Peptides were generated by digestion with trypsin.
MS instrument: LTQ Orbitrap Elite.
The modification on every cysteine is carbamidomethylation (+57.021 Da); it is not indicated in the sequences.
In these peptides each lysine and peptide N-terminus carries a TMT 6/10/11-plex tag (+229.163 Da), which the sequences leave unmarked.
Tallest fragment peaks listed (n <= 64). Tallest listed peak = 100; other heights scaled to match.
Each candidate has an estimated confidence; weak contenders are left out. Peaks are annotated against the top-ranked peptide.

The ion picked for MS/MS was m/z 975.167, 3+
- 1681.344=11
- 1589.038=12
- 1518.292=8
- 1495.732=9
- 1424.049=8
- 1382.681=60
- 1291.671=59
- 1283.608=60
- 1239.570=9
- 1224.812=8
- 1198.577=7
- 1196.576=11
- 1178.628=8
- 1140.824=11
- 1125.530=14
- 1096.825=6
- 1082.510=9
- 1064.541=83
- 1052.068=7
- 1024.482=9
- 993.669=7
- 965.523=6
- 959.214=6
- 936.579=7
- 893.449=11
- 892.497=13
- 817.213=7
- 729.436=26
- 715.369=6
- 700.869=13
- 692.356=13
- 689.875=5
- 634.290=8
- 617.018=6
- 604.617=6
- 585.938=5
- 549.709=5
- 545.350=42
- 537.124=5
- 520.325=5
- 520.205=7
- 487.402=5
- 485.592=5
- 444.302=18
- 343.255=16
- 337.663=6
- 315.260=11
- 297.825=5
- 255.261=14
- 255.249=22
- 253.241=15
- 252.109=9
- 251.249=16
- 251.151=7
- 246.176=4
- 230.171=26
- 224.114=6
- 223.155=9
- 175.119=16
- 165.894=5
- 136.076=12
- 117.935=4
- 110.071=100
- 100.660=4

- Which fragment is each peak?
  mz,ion
175.119,y1
893.449,y8
1024.482,y9
1125.530,y10
1196.576,y11
1283.608,y12
1382.681,y13
343.255,b1
444.302,b2
545.350,b3
729.436,b5
892.497,b6
1064.541,b8
1291.671,b10
315.260,a1
223.155,internal-HL-CO
224.114,internal-NH-CO
251.151,internal-HL
252.109,internal-NH
520.205,internal-PSYGD
110.071,imm(H)
136.076,imm(Y)
230.171,tag ion

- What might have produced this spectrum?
  * LTTPSYGDLNHLVSATMSGVTTCLR | 0.99